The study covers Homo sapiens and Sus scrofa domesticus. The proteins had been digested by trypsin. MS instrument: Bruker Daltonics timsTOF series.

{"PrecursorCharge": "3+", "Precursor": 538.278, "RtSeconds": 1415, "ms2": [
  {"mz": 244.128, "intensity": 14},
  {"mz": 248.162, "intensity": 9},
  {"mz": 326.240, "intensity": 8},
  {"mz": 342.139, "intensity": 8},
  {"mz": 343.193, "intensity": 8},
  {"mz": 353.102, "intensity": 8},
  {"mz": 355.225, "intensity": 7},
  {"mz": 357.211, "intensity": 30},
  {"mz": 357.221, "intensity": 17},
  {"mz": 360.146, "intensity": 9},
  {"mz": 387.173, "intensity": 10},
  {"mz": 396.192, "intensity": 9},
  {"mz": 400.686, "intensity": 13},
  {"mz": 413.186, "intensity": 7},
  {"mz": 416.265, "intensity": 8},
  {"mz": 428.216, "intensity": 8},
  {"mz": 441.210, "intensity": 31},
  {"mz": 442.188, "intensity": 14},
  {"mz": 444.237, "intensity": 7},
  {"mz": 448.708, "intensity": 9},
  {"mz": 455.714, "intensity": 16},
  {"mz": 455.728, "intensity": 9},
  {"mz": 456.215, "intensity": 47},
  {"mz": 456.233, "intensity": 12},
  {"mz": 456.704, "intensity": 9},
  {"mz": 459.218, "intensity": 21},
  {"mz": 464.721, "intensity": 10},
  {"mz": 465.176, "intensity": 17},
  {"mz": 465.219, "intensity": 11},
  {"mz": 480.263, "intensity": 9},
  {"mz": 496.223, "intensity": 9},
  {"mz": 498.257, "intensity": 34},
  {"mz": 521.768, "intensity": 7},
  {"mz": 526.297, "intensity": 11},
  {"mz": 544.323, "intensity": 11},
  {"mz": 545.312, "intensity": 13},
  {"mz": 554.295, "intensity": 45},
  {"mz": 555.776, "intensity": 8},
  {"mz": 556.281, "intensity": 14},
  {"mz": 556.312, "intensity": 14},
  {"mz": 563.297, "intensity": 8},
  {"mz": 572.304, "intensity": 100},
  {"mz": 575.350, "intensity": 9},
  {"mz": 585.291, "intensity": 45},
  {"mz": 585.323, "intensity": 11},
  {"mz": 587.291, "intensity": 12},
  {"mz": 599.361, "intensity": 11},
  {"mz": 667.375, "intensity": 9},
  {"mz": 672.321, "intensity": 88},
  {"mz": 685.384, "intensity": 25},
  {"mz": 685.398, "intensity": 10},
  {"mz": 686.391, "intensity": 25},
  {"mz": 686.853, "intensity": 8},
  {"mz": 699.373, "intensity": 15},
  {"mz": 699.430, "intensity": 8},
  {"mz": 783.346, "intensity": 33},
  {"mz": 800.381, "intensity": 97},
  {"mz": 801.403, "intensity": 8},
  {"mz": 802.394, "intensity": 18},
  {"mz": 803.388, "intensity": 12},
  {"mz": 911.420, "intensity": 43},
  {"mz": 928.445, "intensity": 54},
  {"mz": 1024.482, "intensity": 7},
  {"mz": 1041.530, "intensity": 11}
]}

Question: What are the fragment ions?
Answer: b6 (572.304) | y7 (800.381) | y6 (672.321) | y8 (928.445) | y8-17^2+ (456.215) | y5 (585.291) | b6-18 (554.295) | y8-17 (911.420) | y4 (498.257) | y7-17 (783.346) | b5-18 (441.210) | b7 (685.384) | b5 (459.218) | y8-18^2+ (455.714) | y13^2+ (699.373) | b5-17 (442.188) | internal SGV (244.128) | y7^2+ (400.686) | y9 (1041.530) | y8^2+ isotope (465.219) | y8^2+ (464.721) | b4 (360.146) | b7-18 (667.375) | y2 (248.162) | b4-18 (342.139) | y9-17 (1024.482)

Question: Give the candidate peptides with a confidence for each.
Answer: SQSGVLIQQSSSYTK
Estimated confidence: 99%

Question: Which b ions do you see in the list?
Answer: b4, b5, b6 and b7.

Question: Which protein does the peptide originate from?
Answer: Mucin-5AC (MUC5AC, P98088, Homo sapiens), residues 164 to 178.

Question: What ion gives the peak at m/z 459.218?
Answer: m/z 459.218 represents b5, namely the first 5 residues (SQSGV), charge 1+.